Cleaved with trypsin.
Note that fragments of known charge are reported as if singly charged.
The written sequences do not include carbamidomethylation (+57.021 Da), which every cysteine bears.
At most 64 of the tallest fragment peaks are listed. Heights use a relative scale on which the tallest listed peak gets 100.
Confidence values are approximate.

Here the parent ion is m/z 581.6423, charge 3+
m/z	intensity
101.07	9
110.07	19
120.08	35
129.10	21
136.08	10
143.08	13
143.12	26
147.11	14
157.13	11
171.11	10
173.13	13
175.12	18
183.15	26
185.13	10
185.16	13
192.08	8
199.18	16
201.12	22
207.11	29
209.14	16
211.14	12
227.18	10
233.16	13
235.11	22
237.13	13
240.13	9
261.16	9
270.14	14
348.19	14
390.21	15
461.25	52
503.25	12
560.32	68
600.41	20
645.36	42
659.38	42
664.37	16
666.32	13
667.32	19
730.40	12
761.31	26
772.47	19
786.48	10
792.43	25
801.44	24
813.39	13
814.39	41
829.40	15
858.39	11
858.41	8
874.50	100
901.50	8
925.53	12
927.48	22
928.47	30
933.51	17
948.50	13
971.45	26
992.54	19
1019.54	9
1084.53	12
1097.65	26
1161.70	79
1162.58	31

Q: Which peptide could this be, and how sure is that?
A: ALENDM[Oxidation]APILVVATNR (confidence 99%)

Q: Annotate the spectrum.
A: 175.12 -> y1; 390.21 -> y3; 461.25 -> y4; 560.32 -> y5; 659.38 -> y6; 772.47 -> y7; 185.13 -> b2; 761.31 -> b7; 971.45 -> b9; 1084.53 -> b10; 157.13 -> a2

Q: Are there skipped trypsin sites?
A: None.